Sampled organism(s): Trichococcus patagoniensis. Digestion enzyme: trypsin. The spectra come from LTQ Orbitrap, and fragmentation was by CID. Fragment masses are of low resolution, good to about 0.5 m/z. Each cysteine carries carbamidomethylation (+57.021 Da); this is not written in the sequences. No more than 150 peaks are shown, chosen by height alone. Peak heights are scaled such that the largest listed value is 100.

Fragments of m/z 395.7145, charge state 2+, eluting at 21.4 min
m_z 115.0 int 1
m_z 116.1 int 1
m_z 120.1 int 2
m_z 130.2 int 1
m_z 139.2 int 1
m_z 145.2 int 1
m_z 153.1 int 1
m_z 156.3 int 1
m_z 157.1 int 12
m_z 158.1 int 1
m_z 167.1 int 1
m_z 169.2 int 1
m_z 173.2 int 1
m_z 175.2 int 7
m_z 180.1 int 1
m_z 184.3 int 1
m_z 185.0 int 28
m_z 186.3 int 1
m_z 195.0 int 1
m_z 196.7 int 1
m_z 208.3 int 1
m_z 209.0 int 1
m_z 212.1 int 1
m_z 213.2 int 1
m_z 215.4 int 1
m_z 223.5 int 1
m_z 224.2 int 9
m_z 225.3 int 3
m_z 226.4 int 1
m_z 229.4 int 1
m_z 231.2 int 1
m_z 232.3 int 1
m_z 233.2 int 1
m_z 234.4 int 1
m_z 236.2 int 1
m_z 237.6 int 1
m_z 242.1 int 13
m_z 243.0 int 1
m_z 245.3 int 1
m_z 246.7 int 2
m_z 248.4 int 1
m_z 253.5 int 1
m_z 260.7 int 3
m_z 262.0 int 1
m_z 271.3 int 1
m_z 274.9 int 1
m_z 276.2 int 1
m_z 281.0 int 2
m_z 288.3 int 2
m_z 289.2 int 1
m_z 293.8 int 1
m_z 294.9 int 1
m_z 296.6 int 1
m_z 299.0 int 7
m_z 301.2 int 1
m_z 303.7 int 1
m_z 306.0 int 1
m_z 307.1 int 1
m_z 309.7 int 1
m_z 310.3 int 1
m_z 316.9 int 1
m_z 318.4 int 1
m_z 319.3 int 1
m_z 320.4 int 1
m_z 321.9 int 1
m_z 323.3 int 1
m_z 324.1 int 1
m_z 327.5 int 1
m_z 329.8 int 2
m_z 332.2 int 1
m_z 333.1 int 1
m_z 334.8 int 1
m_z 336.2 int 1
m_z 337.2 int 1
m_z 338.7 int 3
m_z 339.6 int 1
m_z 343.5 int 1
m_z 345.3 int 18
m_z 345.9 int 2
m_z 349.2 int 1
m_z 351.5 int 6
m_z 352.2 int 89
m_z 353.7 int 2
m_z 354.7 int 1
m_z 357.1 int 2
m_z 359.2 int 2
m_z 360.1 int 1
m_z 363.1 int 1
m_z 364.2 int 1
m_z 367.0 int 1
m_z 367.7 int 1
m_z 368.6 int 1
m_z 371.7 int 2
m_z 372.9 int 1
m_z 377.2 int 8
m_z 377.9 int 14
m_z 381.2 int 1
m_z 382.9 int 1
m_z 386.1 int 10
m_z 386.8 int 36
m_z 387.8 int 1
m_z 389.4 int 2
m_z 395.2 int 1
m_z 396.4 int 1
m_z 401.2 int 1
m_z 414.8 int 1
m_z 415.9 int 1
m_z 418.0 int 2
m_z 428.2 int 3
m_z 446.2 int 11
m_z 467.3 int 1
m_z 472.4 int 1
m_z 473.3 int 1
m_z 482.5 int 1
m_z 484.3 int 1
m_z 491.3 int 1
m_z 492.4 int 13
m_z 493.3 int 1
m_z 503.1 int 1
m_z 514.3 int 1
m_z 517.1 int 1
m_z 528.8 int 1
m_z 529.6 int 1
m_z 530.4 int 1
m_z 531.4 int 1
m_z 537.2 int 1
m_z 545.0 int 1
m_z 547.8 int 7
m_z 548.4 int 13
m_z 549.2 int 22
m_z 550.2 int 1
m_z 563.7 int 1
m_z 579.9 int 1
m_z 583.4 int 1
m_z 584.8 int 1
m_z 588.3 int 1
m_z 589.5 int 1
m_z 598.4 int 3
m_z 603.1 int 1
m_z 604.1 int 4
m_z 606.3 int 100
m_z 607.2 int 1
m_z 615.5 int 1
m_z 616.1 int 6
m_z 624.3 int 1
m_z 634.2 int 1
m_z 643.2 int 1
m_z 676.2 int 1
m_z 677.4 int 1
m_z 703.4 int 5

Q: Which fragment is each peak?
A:
120.1 → imm(F)
157.1 → a2 or y1-H2O
175.2 → y1
185.0 → b2
224.2 → b3-H2O
242.1 → b3
281.0 → b4-H2O
288.3 → y2
299.0 → b4
345.3 → y3
352.2 → y7²⁺
386.8 → prec-H2O²⁺
428.2 → b5-H2O
446.2 → b5
492.4 → y4
493.3 → y4+i
549.2 → y5
550.2 → y5+i
598.4 → b7-H2O
606.3 → y6
607.2 → y6+i
616.1 → b7
703.4 → y7

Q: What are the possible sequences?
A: SPGGFGIR - almost certain

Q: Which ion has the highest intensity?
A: m/z 606.3 is identified as y6, representing the last 6 residues (GGFGIR), charge 1+.

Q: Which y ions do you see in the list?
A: y1, y2, y3, y4, y5, y6 and y7.

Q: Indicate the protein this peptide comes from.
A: Pyruvate carboxylase (C8U37_10548, A0A2T5IMW3), residues 364 to 371.

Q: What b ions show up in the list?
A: b2, b3, b4, b5 and b7.